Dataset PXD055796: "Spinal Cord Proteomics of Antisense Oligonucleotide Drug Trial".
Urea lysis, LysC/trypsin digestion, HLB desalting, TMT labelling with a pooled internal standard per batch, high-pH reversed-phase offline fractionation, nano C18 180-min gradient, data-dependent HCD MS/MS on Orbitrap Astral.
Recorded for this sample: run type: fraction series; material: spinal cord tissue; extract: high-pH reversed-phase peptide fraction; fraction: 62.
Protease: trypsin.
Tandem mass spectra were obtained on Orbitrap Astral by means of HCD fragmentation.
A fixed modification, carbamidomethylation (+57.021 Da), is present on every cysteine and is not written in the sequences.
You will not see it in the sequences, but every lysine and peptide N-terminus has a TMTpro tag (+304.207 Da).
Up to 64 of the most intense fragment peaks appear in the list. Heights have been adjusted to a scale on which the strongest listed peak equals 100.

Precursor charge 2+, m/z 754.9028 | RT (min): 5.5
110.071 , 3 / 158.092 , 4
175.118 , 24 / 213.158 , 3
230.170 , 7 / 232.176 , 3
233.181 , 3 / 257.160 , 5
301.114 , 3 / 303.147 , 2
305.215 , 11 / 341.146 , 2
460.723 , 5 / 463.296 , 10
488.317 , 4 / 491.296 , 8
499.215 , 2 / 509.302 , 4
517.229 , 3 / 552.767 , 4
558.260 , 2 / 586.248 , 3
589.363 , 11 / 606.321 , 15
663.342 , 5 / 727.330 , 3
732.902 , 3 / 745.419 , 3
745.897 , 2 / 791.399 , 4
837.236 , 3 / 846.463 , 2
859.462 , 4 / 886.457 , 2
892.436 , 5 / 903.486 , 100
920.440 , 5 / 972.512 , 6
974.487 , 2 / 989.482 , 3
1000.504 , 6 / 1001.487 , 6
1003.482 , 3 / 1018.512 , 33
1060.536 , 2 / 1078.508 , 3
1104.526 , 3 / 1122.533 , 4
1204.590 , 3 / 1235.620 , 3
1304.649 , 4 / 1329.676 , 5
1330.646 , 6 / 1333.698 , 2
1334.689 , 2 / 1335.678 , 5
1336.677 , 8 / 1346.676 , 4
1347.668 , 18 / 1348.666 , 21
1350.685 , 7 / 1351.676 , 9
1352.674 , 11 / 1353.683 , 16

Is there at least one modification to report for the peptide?
No, none.

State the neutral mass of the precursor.
Multiplying (m/z − 1.00728) by 2 gives a neutral mass of 1507.791 Da.

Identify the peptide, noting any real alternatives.
WDGQETTLVR
Est. probability: 99%
Close rivals: none found

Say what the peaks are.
{"y1": 175.118, "y4": 488.317, "y5": 589.363, "y7": 846.463, "y8": 903.486, "y9": 1018.512, "b1": 491.296, "b2": 606.321, "b3": 663.342, "b4": 791.399, "b5": 920.440, "b7": 1122.533, "b8": 1235.620, "b9": 1334.689, "y1-NH3": 158.092, "y2-NH3": 257.160, "y8-NH3": 886.457, "y9-H2O": 1000.504, "y9-NH3": 1001.487, "b6-H2O": 1003.482, "b7-H2O": 1104.526, "a1": 463.296, "prec-H2O++": 745.897, "int(LV)": 213.158, "int(DGQ)": 301.114, "whole tag": 305.215}

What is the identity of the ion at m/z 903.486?
You are looking at y8 at m/z 903.486, which corresponds to the last 8 residues (GQETTLVR), charge 1+.